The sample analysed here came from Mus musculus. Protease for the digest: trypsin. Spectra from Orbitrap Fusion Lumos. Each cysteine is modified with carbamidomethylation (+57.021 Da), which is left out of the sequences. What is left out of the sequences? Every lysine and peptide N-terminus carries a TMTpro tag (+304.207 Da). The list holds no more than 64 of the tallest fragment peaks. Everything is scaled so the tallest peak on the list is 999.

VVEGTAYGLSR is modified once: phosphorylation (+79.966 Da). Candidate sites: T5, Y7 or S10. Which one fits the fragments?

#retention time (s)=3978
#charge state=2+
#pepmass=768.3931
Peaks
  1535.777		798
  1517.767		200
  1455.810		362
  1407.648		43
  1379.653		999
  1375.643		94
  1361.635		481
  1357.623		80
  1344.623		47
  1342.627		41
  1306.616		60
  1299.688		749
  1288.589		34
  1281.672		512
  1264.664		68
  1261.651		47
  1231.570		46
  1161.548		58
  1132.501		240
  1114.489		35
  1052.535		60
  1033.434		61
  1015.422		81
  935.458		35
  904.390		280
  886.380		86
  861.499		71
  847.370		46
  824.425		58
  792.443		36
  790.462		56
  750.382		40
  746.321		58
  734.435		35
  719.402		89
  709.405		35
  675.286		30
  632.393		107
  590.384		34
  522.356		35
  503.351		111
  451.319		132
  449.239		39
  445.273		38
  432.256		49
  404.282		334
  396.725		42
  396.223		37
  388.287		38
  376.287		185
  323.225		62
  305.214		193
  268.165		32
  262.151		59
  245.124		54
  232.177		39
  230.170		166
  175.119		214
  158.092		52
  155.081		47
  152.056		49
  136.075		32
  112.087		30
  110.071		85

Localization to Y7 is in line with y6 at 746.321, b5 at 790.462 and b6 at 861.499; localization to T5 is not. ion(s): y2 at 262.151, y4 at 432.256 and b8 at 1161.548 | fits: Y7 | does not fit: S10. Assigned site Y7: VVEGTAY(ph)GLSR.

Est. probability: 99%
Ion assignments: 1535.777 = precursor, 404.282 = b1, 904.390 = y8, 1132.501 = y10, 175.119 = y1, 305.214 = whole tag, 376.287 = a1, 503.351 = b2, 632.393 = b3, 719.402 = precursor-98^2+, 886.380 = y8-18, 1015.422 = y9-18, 861.499 = b6, 1033.434 = y9, 262.151 = y2, 746.321 = y6, 1161.548 = b8, 790.462 = b5, 245.124 = y2-17, 158.092 = y1-17, 432.256 = y4, 847.370 = y7, 1114.489 = y10-18, 136.075 = immonium Y, 112.087 = immonium R-17, 675.286 = y5